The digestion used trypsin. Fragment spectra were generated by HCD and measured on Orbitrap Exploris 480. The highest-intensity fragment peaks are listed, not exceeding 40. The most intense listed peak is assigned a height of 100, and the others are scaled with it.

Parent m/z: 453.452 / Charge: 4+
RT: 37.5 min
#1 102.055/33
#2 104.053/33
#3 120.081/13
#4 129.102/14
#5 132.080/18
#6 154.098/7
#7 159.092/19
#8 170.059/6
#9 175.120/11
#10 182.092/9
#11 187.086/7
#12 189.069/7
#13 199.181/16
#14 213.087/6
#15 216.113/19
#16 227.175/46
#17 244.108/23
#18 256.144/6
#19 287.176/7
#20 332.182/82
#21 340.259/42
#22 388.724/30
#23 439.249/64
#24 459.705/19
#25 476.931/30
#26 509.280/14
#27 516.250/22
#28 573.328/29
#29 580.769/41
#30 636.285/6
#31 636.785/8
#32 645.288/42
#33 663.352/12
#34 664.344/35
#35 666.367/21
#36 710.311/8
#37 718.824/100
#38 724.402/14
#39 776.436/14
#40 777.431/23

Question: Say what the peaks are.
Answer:
102.055 imm(E)
104.053 imm(M)
120.081 imm(F)
159.092 imm(W)
175.120 y1
189.069 b2
459.705 y7++
516.250 y8++
580.769 y9++
636.285 b10-H2O++
636.785 y10-NH3++
645.288 b10++
710.311 y11-NH3++
718.824 y11++

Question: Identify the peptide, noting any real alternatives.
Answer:
1) MGWFEEICRHSMER | firm

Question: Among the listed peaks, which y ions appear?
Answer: y1, y7, y8, y9 and y11.

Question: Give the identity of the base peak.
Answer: That peak, m/z 718.824, is y11++: the last 11 residues (FEEICRHSMER), charge 2+.